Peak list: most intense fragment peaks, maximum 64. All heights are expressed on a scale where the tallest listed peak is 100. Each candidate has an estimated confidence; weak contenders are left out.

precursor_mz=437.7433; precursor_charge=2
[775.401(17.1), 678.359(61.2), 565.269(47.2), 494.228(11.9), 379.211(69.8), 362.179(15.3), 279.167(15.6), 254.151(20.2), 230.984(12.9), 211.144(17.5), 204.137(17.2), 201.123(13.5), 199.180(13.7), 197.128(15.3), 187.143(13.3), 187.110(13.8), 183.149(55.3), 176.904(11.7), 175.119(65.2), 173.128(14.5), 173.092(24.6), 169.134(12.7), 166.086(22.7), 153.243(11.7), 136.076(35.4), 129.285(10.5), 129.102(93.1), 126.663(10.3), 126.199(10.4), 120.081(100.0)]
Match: VPLADFGR (99%)
Modified residues: none; Elemental formula: C40H63N11O11; Monoisotopic mass: 873.4709 Da; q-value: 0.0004; Observed mass: 873.472 Da; Specificity: one end was not made by the enzyme; Stretches of unproven order: F6-G7
Assignments: 120.081 imm(F), 379.211 y3, 175.119 y1, 678.359 y6, 183.149 internal PL-CO, 565.269 y5, 211.144 internal PL, 775.401 y7, 362.179 y3-NH3, 197.128 b2, 169.134 a2, 494.228 y4

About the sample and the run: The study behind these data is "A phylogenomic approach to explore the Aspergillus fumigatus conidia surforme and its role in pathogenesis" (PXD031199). Trypsin shaving of the conidial surface of four Aspergillus species (A. fumigatus, A. fischeri, A. oerlinghausenensis, A. lentulus) in resting and swollen (4 h germinated) conidia. The aim is to find surface proteins unique to A. fumigatus. Three biological replicates per species. Experimental condition: material: conidial surface peptides (trypsin shaving); medium: potato dextrose agar. Proteins were cut into peptides with trypsin. MS used: Q Exactive HF.